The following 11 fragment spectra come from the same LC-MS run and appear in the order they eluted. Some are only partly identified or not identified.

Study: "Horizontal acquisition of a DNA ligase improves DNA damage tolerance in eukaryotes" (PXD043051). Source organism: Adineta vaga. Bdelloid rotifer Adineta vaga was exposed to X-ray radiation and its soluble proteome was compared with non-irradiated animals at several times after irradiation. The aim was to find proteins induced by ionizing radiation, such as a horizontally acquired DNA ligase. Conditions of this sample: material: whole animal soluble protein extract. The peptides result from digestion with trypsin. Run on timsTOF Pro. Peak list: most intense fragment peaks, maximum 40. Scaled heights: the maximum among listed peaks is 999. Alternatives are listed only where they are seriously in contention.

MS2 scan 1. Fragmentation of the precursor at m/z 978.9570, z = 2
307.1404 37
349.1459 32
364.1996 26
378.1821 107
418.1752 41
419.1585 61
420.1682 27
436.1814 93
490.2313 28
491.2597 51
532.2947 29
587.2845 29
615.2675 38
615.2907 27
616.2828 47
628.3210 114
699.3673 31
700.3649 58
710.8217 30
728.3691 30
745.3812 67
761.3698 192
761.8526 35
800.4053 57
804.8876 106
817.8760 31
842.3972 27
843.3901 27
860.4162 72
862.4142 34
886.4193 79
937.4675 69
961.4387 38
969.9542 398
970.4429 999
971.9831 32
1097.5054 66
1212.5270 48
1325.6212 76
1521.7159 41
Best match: no confident match
Observed mass: 1955.899 Da

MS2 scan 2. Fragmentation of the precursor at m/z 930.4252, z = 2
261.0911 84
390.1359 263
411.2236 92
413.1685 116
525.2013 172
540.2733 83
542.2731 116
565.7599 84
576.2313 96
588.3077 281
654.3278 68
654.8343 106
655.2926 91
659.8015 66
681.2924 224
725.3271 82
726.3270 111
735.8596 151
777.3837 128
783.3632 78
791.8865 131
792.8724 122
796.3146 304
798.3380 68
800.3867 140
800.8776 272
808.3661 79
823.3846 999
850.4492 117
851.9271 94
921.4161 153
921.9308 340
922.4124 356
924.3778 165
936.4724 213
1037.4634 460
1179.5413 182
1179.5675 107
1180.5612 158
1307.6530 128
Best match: none found
Observed mass: 1858.836 Da

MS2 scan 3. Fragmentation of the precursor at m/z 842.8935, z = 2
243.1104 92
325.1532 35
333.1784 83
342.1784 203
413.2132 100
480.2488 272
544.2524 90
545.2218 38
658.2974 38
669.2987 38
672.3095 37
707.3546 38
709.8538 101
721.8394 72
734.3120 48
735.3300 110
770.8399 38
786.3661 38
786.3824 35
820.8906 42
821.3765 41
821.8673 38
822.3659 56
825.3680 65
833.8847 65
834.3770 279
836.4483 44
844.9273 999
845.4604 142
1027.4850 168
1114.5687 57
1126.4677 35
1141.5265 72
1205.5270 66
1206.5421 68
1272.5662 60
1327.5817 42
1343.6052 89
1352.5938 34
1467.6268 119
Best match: unassigned
Observed mass: 1683.772 Da

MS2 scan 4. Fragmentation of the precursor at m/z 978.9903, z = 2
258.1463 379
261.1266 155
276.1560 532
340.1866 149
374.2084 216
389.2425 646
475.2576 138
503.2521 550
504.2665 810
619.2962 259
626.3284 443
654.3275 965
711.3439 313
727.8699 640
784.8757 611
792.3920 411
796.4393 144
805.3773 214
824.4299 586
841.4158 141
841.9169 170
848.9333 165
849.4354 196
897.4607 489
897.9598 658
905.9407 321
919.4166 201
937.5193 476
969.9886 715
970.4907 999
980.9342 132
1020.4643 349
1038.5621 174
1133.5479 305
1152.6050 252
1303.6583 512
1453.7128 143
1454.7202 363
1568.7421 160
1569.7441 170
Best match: unidentified
Observed mass: 1955.966 Da

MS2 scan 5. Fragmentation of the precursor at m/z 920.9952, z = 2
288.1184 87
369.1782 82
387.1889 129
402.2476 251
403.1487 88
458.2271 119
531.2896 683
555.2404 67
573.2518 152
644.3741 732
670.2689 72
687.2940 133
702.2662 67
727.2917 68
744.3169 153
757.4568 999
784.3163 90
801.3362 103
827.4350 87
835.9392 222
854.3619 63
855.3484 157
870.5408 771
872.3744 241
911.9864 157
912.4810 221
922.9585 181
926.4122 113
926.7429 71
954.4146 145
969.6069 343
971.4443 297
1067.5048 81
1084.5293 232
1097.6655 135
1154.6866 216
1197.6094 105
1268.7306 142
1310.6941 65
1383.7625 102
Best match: no peptide assigned
Observed mass: 1839.976 Da

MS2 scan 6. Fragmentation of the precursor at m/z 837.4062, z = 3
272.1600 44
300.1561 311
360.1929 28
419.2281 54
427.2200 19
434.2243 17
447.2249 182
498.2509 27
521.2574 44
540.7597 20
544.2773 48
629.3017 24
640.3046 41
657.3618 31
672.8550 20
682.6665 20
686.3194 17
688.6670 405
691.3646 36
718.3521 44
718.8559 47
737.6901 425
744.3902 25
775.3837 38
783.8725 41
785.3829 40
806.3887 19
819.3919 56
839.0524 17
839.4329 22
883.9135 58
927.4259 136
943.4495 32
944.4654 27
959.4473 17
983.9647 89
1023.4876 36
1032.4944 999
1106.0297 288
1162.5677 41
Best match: N[Ammonia-loss]SIFVLSEAMGVAQHHDAVSGTEK, 0.70; else something else, 0.30
Observed mass: 2509.197 Da
Fragment annotation: y(4) 434.2243 | y(5) 521.2574 | y(10) 2+ 540.7597 | b(5) 544.2773 | y(12) 2+ 640.3046 | b(6) 657.3618 | y(7) 691.3646 | y(14) 2+ 718.3521 | y(14) 2+ 13C 718.8559 | b(7) 744.3902 | b(15)-H2O 2+ 775.3837 | y(15) 2+ 783.8725 | y(8) 806.3887 | y(16) 2+ 819.3919 | y(17) 2+ 883.9135 | y(18) 2+ 927.4259 | y(9) 943.4495 | b(9) 944.4654 | y(19) 2+ 983.9647

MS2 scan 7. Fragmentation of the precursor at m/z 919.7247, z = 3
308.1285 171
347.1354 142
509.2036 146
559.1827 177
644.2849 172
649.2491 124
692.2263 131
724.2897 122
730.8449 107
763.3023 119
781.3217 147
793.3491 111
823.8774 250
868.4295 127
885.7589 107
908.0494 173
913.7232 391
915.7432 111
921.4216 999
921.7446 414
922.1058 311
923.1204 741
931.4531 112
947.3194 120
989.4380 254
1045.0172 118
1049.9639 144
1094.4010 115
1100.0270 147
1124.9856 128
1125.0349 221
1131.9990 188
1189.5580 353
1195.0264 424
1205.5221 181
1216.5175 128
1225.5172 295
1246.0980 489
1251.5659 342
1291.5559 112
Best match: EAESC[Carbamidomethyl]DC[Carbamidomethyl]LQGFQLTHSLGGGTGSGMGT, 0.60; else something else, 0.40
Observed mass: 2756.152 Da
Fragment annotation: y(3) 308.1285 | y(4)-H2O 347.1354 | y(6) 509.2036 | b(5)-H2O 559.1827 | y(8)-H2O 649.2491 | b(6) 692.2263 | y(9) 724.2897 | y(16) 2+ 730.8449 | y(10)-H2O 763.3023 | y(10) 781.3217 | y(18)-H2O 2+ 823.8774 | parent-H2O 3+ 913.7232 | b(8)-H2O 947.3194 | b(21) 2+ 1124.9856 | y(24)-H2O 2+ 1205.5221 | b(24)-H2O 2+ 1216.5175 | b(24) 2+ 1225.5172

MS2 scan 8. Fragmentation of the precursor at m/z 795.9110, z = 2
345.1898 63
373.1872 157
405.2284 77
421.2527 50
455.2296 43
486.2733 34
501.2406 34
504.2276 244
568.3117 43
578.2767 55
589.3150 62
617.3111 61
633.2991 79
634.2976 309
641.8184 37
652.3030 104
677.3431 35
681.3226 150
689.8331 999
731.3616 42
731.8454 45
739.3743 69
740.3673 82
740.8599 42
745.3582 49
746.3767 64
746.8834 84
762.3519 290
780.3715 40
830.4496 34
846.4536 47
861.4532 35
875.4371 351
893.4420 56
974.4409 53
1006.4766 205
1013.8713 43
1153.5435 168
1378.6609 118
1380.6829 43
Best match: none found
Observed mass: 1589.807 Da

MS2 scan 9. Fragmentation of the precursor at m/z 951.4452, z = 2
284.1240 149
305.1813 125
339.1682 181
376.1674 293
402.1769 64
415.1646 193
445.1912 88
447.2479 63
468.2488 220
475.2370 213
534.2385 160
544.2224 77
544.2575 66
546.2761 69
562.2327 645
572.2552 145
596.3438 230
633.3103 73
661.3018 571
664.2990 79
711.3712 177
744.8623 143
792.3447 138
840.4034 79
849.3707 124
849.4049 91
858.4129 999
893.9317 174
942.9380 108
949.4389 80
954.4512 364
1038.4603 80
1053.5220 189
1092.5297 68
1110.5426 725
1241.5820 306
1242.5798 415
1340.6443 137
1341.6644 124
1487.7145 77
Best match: DAPMFVMGVNEDKYTGK, 0.99
Mods: none
Intensity explained: 86%
Bonds covered: 14 of 16
Observed mass: 1900.876 Da
Fragment annotation: b(3) 284.1240 | y(3) 305.1813 | int. PMF 376.1674 | b(4) 415.1646 | y(4) 468.2488 | int. PMFV 475.2370 | a(5) 534.2385 | b(5)-H2O 544.2224 | b(5) 562.2327 | y(5) 596.3438 | a(6) 633.3103 | b(6) 661.3018 | y(6) 711.3712 | b(7) 792.3447 | y(7) 840.4034 | b(8) 849.3707 | y(15)-H2O 2+ 849.4049 | y(15) 2+ 858.4129 | y(16) 2+ 893.9317 | parent-NH3 2+ 942.9380 | y(8) 954.4512 | y(9) 1053.5220 | y(10)-H2O 1092.5297 | y(10) 1110.5426 | y(11) 1241.5820 | y(11) 13C 1242.5798 | y(12) 1340.6443 | y(13) 1487.7145

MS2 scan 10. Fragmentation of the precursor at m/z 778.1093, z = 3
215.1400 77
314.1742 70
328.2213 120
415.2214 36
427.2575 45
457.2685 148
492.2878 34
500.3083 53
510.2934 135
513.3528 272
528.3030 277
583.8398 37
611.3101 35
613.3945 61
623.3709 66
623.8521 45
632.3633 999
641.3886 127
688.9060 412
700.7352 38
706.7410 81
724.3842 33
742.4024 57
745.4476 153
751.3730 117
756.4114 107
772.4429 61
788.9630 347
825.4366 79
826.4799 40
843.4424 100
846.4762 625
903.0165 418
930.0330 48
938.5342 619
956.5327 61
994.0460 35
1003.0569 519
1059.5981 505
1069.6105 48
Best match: TLLEALDTVIPPSRPTDKPLR, 0.75; else something else, 0.25
Observed mass: 2331.306 Da
Fragment annotation: b(2) 215.1400 | int. LEA 314.1742 | b(3) 328.2213 | int. LLEA 427.2575 | b(4) 457.2685 | a(5) 500.3083 | b(5)-H2O 510.2934 | y(4) 513.3528 | b(5) 528.3030 | y(10) 2+ 583.8398 | a(6) 613.3945 | b(6)-H2O 623.3709 | y(11)-NH3 2+ 623.8521 | y(11) 2+ 632.3633 | b(6) 641.3886 | y(12) 2+ 688.9060 | y(19) 3+ 706.7410 | b(7) 756.4114 | parent-NH3 3+ 772.4429 | y(14) 2+ 788.9630 | y(7) 826.4799 | y(15) 2+ 846.4762 | y(16) 2+ 903.0165 | y(17)-NH3 2+ 930.0330 | y(17) 2+ 938.5342 | b(9) 956.5327 | y(18)-H2O 2+ 994.0460 | y(18) 2+ 1003.0569 | y(19) 2+ 1059.5981 | b(10) 1069.6105

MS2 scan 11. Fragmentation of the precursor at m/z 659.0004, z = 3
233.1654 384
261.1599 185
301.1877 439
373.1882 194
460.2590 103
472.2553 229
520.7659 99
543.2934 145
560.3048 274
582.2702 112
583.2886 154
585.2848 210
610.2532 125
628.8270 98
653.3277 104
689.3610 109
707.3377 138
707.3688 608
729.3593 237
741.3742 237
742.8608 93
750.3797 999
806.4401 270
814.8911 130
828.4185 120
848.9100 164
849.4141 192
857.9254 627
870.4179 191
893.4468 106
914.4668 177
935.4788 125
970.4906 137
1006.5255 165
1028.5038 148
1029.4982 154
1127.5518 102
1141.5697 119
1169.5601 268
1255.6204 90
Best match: unknown
Observed mass: 1973.979 Da